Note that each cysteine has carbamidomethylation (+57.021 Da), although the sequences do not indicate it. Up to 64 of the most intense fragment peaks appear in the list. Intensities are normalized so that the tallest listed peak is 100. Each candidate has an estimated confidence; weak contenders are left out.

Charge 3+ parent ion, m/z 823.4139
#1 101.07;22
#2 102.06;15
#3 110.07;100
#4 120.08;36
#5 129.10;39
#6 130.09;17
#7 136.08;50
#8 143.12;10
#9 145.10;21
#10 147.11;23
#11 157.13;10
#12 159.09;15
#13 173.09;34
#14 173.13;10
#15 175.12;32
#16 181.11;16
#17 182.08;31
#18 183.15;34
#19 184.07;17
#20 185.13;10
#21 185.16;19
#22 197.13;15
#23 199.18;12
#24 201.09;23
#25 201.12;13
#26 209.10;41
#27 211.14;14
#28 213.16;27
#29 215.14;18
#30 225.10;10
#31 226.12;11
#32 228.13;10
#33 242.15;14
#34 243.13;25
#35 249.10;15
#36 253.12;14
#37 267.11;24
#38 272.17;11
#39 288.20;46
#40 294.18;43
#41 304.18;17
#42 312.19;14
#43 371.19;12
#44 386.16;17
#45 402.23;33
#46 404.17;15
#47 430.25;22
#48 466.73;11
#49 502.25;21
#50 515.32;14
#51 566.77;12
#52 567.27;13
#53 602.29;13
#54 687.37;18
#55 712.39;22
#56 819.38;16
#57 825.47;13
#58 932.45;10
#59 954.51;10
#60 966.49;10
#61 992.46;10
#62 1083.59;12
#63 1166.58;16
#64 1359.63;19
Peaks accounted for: [(147.11, "y_1"), (402.23, "y_4"), (515.32, "y_5"), (687.37, "y_7"), (966.49, "y_10"), (1166.58, "y_12"), (267.11, "b_2"), (404.17, "b_3"), (819.38, "b_8"), (932.45, "b_9"), (466.73, "b_9^2"), (502.25, "b_10^2"), (566.77, "b_11^2"), (602.29, "b_12^2"), (129.10, "y_1-H2O"), (130.09, "y_1-NH3"), (249.10, "b_2-H2O"), (386.16, "b_3-H2O"), (102.06, "a_1"), (228.13, "internal-VGA"), (242.15, "internal-GAI"), (371.19, "internal-AEAV"), (110.07, "imm(H)"), (567.27, "b_11^2 M+1")]
Call: EHHSTVGAIAEAVAEAAHGDLPGTK
Est. probability: 0.99
Modifications: none
Error: +4.3 ppm
Share of listed intensity explained: 37%
Source protein: Woronin sorting complex protein (wsc, U9W802)
Protein's organism: Neurospora crassa
Neutral mass: 2467.220 Da

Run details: Sample origin: Neurospora crassa. The enzyme used for digestion was trypsin. The experiment used Q Exactive as its mass spectrometer.